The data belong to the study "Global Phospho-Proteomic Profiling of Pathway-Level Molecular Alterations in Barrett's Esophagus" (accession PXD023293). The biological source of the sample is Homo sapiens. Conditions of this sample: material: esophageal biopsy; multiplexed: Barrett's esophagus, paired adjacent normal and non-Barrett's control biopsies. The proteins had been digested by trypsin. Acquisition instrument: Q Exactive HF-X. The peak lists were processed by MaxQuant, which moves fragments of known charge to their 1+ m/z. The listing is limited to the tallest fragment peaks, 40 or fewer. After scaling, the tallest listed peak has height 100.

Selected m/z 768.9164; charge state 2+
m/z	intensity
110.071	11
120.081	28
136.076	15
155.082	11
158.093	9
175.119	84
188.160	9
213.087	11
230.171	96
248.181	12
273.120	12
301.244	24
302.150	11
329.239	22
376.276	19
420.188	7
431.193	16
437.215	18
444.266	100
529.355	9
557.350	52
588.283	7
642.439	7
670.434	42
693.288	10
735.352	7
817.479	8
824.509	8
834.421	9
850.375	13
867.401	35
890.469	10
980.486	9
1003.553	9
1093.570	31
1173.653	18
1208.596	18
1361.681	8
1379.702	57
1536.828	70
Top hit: (+229.16)-VDIIPGFEFDR - 0.99
Modified residues: a TMT 6/10/11-plex tag on the N-terminus; Chemical formula: C69[13C]4H110N15[15N]O20; Calculated monoisotopic mass: 1535.8187 Da; Error: -0.3 ppm; Intensity explained: 78%; Order not fixed by the main ion series: P5-G6, F7-E8, F9-D10
Annotation:
444.266 b2
230.171 tag ion
175.119 y1
1536.828 precursor
557.350 b3
670.434 b4
867.401 y7
1093.570 y9
120.081 imm(F)
301.244 a1
329.239 b1
1208.596 y10
437.215 y3
431.193 internal PGFE
850.375 y7-NH3
273.120 y2-NH3
155.082 internal PG
302.150 internal PGF
693.288 internal PGFEFD
980.486 y8
158.093 y1-NH3
529.355 a3
824.509 b6
642.439 a4
420.188 y3-NH3